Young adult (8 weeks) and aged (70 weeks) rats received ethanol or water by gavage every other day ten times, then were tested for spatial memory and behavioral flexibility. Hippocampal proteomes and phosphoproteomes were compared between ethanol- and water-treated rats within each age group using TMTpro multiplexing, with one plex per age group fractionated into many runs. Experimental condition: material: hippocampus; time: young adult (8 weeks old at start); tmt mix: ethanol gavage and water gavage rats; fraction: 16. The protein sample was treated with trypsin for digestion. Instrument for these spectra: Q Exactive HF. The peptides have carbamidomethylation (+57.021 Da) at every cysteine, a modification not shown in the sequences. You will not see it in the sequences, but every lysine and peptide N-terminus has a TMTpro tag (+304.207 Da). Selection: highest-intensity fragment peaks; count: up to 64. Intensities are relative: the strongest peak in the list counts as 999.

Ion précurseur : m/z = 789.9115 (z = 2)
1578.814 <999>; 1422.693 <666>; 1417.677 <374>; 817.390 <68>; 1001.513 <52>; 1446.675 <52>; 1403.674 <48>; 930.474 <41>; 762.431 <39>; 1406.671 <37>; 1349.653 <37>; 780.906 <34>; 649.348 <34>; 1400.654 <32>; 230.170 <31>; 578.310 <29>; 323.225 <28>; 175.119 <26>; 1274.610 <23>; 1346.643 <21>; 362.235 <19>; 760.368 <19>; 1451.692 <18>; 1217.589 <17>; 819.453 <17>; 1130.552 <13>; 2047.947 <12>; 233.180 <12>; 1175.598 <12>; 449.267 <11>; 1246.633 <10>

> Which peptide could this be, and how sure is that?
- GSEALGGGGGGAAGTR, firm

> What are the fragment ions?
175.119 y1
362.235 b1
449.267 b2
578.310 b3
649.348 b4
760.368 y10
762.431 b5
780.906 prec-18(2+)
817.390 y11
819.453 b6
930.474 y12
1001.513 y13
1130.552 y14
1175.598 b12
1217.589 y15
1246.633 b13
1578.814 prec

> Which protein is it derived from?
Sodium- and chloride-dependent GABA transporter 3 (Slc6a11, P31647), residues 20 to 35.

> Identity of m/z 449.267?
The ion at m/z 449.267 is b2, corresponding to the first 2 residues (GS), charge 1+.